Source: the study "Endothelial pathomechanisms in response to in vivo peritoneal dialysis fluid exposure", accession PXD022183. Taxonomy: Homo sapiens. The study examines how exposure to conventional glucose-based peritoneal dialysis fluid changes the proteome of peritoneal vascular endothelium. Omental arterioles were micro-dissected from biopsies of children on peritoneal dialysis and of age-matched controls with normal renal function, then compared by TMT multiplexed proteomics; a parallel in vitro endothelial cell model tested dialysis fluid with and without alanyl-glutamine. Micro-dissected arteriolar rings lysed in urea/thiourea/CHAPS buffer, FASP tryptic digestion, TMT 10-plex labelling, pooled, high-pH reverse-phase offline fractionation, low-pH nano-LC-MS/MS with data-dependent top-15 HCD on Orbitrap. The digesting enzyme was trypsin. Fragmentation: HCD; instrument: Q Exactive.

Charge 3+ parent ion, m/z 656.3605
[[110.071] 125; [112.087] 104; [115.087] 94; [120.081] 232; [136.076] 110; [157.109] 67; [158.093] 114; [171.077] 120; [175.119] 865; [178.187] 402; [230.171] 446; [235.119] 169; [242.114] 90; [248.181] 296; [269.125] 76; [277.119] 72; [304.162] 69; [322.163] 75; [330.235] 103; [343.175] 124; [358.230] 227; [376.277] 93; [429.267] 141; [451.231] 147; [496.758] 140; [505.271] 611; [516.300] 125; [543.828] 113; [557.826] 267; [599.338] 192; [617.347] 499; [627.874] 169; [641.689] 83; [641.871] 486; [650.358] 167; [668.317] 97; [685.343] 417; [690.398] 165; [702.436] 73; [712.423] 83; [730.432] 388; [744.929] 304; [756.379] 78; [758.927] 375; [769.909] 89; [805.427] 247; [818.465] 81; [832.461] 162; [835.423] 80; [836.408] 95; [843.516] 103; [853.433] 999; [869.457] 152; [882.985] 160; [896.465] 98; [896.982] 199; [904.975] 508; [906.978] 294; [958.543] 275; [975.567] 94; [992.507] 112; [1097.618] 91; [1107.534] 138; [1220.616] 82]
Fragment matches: 175.119 is y1, 304.162 is y2, 451.231 is y3, 685.343 is y5, 343.175 is y5^2, 756.379 is y6, 853.433 is y7, 505.271 is y8^2, 769.909 is y13^2, 805.427 is y14^2, 358.230 is b1, 429.267 is b2, 516.300 is b3, 617.347 is b4, 730.432 is b5, 843.516 is b6, 958.543 is b7, 557.826 is b8^2, 641.871 is b10^2, 690.398 is b11^2, 758.927 is b12^2, 832.461 is b13^2, 896.982 is b14^2, 157.109 is y1-H2O, 158.093 is y1-NH3, 668.317 is y5-NH3, 835.423 is y7-H2O, 836.408 is y7-NH3, 992.507 is y8-NH3, 496.758 is y8-NH3^2, 1107.534 is y9-NH3, 1220.616 is y10-NH3, 599.338 is b4-H2O, 712.423 is b5-H2O, 1097.618 is b8-NH3, 330.235 is a1, 702.436 is a5, 650.358 is prec-H2O^3, 235.119 is internal PH, 277.119 is internal FE, 110.071 is imm(H), 112.087 is imm(R-NH3), 120.081 is imm(F), 230.171 is whole tag
Best hit: (+229.16)-QASTLIDRPAPHFER
Confidence: 0.99
Explained intensity: 74% | Cleavages seen: 14 of 14 | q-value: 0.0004 | From protein: Band 4.1-like protein 2 (EPB41L2, O43491) | Species: Homo sapiens | Observed mass: 1966.060 Da